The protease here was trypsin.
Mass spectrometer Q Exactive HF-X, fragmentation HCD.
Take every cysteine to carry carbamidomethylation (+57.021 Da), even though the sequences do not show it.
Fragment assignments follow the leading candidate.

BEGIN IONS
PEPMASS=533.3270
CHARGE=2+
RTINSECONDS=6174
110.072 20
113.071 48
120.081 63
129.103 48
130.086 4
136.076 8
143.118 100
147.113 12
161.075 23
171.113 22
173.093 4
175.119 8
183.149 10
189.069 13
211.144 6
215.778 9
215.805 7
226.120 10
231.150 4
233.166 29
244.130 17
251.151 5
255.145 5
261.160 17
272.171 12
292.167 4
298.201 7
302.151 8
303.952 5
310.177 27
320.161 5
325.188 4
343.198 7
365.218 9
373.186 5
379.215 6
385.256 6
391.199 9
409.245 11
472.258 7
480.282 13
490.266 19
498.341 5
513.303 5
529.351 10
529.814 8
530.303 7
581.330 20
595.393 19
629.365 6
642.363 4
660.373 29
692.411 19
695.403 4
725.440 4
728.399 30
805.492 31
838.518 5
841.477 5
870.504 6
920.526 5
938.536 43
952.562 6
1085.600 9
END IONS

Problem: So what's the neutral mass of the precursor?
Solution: Evaluating 2 × (m/z − 1.00728) gives 1064.639 Da.

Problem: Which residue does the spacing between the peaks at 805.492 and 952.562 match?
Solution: Gap of 147.070 observed, consistent with residue mass 147.068 for phenylalanine (F).

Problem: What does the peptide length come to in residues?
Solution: 8 amino acid residues.

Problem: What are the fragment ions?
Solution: y1 175.119 | y4 529.351 | y5 692.411 | y6 805.492 | y7 952.562 | b2 261.160 | a2 233.166 | F immonium 120.081 | Y immonium 136.076

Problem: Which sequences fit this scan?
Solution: LFLYQILR
Posterior probability: 99%